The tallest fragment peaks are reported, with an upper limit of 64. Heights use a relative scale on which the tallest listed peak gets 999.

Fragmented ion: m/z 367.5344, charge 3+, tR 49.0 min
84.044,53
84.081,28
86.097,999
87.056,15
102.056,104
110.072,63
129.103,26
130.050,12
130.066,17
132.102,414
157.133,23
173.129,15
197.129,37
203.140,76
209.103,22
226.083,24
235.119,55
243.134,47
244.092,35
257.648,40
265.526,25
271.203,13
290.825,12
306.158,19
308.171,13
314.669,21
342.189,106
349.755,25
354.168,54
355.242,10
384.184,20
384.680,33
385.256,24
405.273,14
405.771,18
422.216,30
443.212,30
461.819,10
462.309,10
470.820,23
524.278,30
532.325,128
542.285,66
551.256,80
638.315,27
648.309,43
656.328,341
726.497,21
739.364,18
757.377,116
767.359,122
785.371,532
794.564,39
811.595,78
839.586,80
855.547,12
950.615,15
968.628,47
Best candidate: HPHAVNEIAL
Certainty: confident
Mods: none; Molecular formula: C49H77N15O14; Error: +3.6 ppm; Explained intensity: 77%; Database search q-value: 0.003; Precursor neutral mass: 1099.581 Da; Residues the ladder does not order: H1-P2, H3-A4
Peak annotations:
84.044,53 [immonium E-H2O]
84.081,28 [?]
86.097,999 [immonium L/I]
87.056,15 [immonium N]
102.056,104 [immonium E]
110.072,63 [immonium H]
129.103,26 [?]
130.050,12 [?]
130.066,17 [?]
132.102,414 [y1]
157.133,23 [?]
173.129,15 [?]
197.129,37 [?]
203.140,76 [y2]
209.103,22 [HA internal]
226.083,24 [NE-H2O internal]
235.119,55 [b2]
243.134,47 [EI internal]
244.092,35 [NE internal]
257.648,40 [?]
265.526,25 [?]
271.203,13 [?]
290.825,12 [?]
306.158,19 [PHA internal]
308.171,13 [HAV internal]
314.669,21 [?]
342.189,106 [?]
349.755,25 [?]
354.168,54 [b3-H2O]
355.242,10 [?]
384.184,20 [b7-H2O++]
384.680,33 [b7-NH3++]
385.256,24 [?]
405.273,14 [?]
405.771,18 [?]
422.216,30 [HAVN internal]
443.212,30 [b4]
461.819,10 [?]
462.309,10 [?]
470.820,23 [?]
524.278,30 [b5-H2O]
532.325,128 [?]
542.285,66 [b5]
551.256,80 [?]
638.315,27 [b6-H2O]
648.309,43 [PHAVNE internal]
656.328,341 [b6]
726.497,21 [?]
739.364,18 [?]
757.377,116 [a7]
767.359,122 [b7-H2O]
785.371,532 [b7]
794.564,39 [?]
811.595,78 [?]
839.586,80 [?]
855.547,12 [?]
950.615,15 [?]
968.628,47 [?]

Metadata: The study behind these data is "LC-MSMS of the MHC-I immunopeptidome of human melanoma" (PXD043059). The origin of the sample is Homo sapiens. Sample conditions: extract: MHC class I immunoprecipitated peptides. The peptides were measured without protease digestion. Instrument for these spectra: orbitrap.